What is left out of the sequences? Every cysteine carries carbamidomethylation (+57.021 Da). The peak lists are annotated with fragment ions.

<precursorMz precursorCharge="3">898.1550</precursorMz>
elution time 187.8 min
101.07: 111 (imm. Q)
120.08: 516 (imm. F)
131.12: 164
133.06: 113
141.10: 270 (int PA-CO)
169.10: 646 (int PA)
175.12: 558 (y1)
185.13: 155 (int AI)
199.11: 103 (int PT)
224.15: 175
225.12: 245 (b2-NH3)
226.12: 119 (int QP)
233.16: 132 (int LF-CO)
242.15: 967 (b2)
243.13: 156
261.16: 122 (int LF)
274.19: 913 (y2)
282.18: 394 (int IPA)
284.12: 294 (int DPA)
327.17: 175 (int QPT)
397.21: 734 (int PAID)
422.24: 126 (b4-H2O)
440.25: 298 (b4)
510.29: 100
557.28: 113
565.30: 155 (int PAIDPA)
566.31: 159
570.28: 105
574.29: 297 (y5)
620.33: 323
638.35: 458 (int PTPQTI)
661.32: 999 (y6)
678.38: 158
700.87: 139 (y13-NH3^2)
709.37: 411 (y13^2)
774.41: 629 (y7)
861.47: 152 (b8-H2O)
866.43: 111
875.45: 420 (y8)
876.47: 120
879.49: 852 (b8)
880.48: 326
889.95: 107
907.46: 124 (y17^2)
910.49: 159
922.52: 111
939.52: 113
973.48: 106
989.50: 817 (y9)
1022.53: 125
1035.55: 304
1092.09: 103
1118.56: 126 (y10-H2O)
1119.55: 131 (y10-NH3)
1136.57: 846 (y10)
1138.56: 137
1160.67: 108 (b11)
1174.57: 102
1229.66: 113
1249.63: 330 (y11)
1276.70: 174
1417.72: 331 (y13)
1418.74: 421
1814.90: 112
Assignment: IQPTPQTIPAIDPALFNTISQGDVR (confidence 99%)
PTMs: none
Theoretical neutral mass: 2691.4232 Da
Cleavages seen: 14 of 24
Neutral mass: 2691.443 Da
Order not shown by the fragments: I1-Q2, P3-T4, P5-I8, P9-I11, P13-A14, Q21-D23

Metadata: Source species: Homo sapiens. The data were collected using HCD fragmentation.